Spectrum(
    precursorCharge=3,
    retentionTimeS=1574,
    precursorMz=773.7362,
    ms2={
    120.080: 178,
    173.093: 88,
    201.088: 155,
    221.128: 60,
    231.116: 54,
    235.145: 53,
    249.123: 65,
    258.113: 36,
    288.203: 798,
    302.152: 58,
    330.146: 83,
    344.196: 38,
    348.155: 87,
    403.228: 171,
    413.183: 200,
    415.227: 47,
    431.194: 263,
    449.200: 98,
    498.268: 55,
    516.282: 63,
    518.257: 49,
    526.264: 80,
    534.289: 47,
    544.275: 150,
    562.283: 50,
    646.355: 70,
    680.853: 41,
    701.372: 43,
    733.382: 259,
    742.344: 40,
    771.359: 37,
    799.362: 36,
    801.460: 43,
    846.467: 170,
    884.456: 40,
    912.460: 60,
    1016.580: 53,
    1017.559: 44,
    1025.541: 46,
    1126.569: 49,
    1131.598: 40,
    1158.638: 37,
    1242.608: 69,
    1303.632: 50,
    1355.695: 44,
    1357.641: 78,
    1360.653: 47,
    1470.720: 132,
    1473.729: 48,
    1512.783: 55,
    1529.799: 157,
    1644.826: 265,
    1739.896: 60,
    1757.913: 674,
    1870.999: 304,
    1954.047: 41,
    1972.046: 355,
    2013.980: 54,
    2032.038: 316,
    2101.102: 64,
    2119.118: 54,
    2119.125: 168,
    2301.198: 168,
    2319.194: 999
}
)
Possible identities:
1. EAFTIIDQNRDGIISKDDLR (very high)
Modified residues: none | Precursor mass error: +0.1 ppm | Explained intensity: 75% | Bonds covered: 16 of 19 | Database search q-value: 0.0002 | Observed mass: 2318.187 Da
Assignments: {"precursor": 2319.194, "y2": 288.203, "y15": 1757.913, "y17": 1972.046, "y16": 1870.999, "y14": 1644.826, "b4-H2O": 431.194, "y6": 733.382, "imm. F": 120.080, "y3": 403.228, "y7": 846.467, "y13": 1529.799, "b2": 201.088, "b5-H2O": 544.275, "b4": 449.200, "a2": 173.093, "b3": 348.155, "b3-H2O": 330.146, "y5": 646.355, "internal FT": 249.123, "y18-H2O": 2101.102, "internal FT-CO": 221.128, "y15-H2O": 1739.896, "y13-NH3": 1512.783, "b18-H2O": 2013.980, "y18": 2119.118, "y9": 1016.580, "b11": 1303.632, "b5": 562.283, "y4": 518.257, "b13": 1473.729, "b12": 1360.653, "y7-NH3 2+": 415.227, "a5": 534.289, "y12 2+": 701.372, "y17-H2O": 1954.047, "y10": 1131.598}

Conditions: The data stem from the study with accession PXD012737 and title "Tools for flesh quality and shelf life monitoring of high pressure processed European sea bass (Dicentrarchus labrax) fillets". Taxon: Dicentrarchus labrax. Experimental condition: run type: pooled QC. Proteolysis: trypsin. Mass spectrometer: TripleTOF 5600.